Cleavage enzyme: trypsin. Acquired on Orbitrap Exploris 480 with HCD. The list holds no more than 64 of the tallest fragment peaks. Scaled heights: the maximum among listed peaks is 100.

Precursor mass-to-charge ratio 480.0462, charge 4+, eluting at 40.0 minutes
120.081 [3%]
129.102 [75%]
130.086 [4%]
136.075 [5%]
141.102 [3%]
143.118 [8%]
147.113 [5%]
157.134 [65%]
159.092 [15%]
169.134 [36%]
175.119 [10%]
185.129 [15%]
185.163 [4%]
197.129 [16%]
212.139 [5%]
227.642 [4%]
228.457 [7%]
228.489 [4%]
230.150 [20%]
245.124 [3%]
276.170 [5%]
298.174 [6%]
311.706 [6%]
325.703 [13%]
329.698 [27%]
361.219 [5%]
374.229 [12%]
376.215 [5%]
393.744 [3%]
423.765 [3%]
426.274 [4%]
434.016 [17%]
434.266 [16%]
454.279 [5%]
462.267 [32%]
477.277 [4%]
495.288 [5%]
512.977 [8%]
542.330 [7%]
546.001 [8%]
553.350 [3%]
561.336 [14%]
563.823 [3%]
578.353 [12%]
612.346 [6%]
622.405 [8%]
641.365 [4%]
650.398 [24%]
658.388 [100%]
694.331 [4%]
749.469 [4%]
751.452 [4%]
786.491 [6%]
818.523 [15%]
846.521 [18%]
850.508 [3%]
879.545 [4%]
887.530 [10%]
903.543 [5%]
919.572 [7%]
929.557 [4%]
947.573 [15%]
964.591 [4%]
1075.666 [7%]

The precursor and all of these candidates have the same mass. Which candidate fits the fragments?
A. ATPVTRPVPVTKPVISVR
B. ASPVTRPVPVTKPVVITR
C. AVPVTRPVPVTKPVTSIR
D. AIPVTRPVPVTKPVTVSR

AIPVTRPVPVTKPVTVSR, choice D.

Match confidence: secure, 99%
Matched peaks: 175.119 [y1 +R]; 361.219 [y3 +VS]; 462.267 [y4 +T]; 561.336 [y5 +V]; 658.388 [y6 +P]; 329.698 [y6++]; 393.744 [y7++ +K]; 887.530 [y8 +T]; 542.330 [y10++ +PV]; 512.977 [y14+++]; 546.001 [y15+++ +V]; 578.353 [y16+++ +P]; 434.016 [y16++++]; 185.129 [b2 +AI]; 245.124 [y2-NH3]; 641.365 [y6-NH3]; 157.134 [a2]; 169.134 [int. PV-CO]; 197.129 [int. PV]; 212.139 [int. TK-H2O]; 230.150 [int. TK]; 298.174 [int. PVT]; 426.274 [int. PVTK]; 454.279 [int. PVTR]; 650.398 [int. PVTRPV]; 434.266 [y16++++ 13C]